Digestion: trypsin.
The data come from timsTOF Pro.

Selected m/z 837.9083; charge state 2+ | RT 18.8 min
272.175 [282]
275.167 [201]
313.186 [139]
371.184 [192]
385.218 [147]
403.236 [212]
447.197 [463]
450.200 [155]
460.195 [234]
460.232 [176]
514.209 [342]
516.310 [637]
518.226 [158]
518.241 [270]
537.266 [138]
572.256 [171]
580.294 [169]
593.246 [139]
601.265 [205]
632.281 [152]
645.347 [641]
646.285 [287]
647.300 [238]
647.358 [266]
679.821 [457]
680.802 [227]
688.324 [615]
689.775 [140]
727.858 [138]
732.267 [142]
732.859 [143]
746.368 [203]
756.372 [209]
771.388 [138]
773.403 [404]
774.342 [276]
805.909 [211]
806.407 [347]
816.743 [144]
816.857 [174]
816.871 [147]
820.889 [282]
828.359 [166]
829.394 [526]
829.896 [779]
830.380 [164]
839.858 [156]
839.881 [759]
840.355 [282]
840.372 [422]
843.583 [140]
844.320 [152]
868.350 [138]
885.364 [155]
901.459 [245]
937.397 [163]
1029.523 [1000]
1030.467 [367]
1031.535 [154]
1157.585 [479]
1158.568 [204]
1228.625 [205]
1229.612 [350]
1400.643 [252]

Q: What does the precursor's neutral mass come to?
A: (m/z − 1.00728) × 2 = 1673.802 Da.

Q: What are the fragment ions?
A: [(272.175, "a2"), (275.167, "y2"), (385.218, "y3-H2O"), (403.236, "y3"), (447.197, "b3"), (516.310, "y4"), (518.241, "b4"), (645.347, "y5"), (646.285, "b5"), (679.821, "y11-NH3^2"), (688.324, "y11^2"), (756.372, "y6-NH3"), (773.403, "y6"), (774.342, "b6"), (805.909, "precursor-CH4SO^2"), (806.407, "precursor-CH4SO^2 13C"), (829.394, "precursor-NH3^2"), (829.896, "precursor-NH3^2 13C"), (901.459, "y7"), (1029.523, "y8"), (1030.467, "b8"), (1157.585, "y9"), (1228.625, "y10"), (1400.643, "b11")]

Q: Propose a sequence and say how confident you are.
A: WLM[+15.9949]AQQQQELQQK (confidence 0.99)

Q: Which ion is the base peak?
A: That's y8 at m/z 1029.523, in other words the last 8 residues (QQQELQQK), charge 1+.

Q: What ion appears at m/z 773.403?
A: m/z 773.403 is due to y6, that is, the last 6 residues (QELQQK), charge 1+.

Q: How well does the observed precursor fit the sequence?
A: Calculation gives m/z 837.9170, hence an error of -10.4 ppm.

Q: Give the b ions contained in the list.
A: b3, b4, b5, b6, b8 and b11.